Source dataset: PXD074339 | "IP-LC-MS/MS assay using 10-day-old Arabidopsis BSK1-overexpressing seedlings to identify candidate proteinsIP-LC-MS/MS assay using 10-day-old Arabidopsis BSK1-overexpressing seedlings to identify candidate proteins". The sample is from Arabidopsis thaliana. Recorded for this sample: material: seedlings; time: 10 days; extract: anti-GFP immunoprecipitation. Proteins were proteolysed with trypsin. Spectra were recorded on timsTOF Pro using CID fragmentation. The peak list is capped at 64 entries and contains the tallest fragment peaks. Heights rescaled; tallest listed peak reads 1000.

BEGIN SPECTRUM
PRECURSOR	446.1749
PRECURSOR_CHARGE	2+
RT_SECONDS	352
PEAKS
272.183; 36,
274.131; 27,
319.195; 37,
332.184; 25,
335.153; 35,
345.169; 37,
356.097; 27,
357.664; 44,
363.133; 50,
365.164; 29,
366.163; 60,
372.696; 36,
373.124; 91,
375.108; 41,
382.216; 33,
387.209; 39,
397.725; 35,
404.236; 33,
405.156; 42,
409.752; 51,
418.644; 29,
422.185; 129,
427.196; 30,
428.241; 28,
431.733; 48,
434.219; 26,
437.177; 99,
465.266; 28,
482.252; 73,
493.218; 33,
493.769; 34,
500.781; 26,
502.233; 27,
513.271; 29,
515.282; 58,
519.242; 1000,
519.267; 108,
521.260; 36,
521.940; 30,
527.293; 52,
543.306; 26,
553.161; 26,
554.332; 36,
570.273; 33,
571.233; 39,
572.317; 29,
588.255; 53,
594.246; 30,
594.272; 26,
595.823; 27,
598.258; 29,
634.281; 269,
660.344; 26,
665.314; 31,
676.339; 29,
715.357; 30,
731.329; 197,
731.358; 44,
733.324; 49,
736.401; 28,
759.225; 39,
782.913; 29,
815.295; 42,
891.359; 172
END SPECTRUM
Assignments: {"y4": 519.242, "y6": 731.329, "precursor": 891.359, "y3": 422.185, "precursor-18(2+)": 437.177, "b3": 373.124, "y6(2+)": 366.163, "y3-17": 405.156, "y2": 335.153}
Possible sequences: {"C[Carbamidomethyl]PDPSC[Carbamidomethyl]R": "95%"}
Molecular formula: C33H54N12O13S2
Calculated mass: 890.3375 Da
Explained intensity: 45%
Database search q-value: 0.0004
Order taken from the database: P2-D3, C6-R7